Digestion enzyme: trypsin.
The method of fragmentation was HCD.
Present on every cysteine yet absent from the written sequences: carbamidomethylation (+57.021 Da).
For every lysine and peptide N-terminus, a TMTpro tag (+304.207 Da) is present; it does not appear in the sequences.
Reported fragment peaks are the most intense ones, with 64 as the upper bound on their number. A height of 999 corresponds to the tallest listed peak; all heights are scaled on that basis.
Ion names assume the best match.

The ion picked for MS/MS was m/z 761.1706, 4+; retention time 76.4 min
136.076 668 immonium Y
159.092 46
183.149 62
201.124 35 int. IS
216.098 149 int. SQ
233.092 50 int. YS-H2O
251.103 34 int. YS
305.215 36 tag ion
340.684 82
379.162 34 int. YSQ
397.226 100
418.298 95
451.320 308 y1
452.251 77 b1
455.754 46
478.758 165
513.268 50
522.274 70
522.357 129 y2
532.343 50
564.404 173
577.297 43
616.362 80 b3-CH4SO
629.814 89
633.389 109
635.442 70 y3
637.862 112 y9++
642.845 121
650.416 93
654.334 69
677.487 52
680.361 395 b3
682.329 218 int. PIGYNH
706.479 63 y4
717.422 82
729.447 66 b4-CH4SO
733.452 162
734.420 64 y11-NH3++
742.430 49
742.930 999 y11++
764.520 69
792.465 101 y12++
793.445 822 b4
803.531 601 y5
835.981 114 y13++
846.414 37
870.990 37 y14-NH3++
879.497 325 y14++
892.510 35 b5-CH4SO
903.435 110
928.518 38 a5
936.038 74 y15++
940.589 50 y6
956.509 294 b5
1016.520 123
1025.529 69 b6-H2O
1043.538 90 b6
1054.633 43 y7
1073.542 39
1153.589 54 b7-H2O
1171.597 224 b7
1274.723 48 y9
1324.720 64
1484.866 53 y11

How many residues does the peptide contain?
22 residues in total.

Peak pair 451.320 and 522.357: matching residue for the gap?
Peak-to-peak difference 71.037; matches alanine (A), residue mass 71.037.

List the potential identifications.
1. M[+15.9949]LDLYSQISSVPIGYNHPALAK: 99%

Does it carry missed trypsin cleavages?
Zero missed sites.